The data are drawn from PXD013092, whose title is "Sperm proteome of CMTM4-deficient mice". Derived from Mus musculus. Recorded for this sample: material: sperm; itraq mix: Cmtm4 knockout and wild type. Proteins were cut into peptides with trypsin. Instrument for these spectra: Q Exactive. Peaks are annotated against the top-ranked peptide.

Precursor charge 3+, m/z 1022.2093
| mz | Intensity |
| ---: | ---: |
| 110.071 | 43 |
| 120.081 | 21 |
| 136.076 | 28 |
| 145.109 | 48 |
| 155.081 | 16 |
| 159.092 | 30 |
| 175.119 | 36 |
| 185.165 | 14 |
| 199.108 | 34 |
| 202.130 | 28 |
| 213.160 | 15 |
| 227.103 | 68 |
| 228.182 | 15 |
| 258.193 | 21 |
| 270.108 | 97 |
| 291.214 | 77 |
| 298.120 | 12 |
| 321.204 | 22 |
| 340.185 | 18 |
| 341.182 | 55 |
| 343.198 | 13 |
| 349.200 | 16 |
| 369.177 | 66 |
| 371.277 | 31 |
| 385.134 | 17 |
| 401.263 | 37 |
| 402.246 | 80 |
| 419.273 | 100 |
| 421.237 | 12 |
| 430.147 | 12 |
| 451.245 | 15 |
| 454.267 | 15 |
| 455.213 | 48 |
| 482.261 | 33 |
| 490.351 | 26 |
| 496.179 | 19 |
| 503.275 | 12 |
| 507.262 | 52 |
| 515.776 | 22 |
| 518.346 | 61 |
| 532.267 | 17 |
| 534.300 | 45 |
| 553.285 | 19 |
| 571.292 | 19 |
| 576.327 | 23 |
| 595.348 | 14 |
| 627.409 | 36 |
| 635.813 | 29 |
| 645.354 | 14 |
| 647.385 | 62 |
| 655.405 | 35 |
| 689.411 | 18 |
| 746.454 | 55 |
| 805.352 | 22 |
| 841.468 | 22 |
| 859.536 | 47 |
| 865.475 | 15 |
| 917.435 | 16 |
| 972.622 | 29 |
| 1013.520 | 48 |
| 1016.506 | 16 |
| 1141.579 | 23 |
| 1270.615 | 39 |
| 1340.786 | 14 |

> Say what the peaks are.
  110.071 immonium H
  120.081 immonium F
  145.109 cleaved tag
  155.081 internal-PG
  185.165 internal-VI-CO
  199.108 internal-EP-CO
  213.160 internal-VI
  227.103 internal-EP
  258.193 b1
  270.108 internal-DPG
  291.214 y1
  340.185 internal-PEL
  369.177 internal-PGDV
  371.277 b2
  385.134 internal-DPGD
  401.263 y2-H2O
  402.246 y2-NH3
  419.273 y2
  421.237 b6 2+
  455.213 internal-PELD
  482.261 internal-PGDVI
  490.351 a3
  507.262 b8 2+
  518.346 b3
  534.300 y3
  571.292 b9 2+
  595.348 internal-PGDVII
  627.409 a4
  635.813 b10 2+
  647.385 y4
  655.405 b4
  746.454 y5
  841.468 b6
  859.536 y6
  972.622 y7
  1013.520 b8
  1141.579 b9
  1270.615 b10
  1340.786 y11

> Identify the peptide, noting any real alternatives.
#1 (itraq4)-ILFHGEGDQEPELDPGDVIIVLDQK(itraq4) - very high

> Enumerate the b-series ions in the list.
b1, b2, b3, b4, b6, b8, b9 and b10.

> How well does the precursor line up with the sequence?
Compared with the calculated m/z (1022.2075), the error amounts to +1.7 ppm.

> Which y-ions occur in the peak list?
y1, y2, y3, y4, y5, y6, y7 and y11.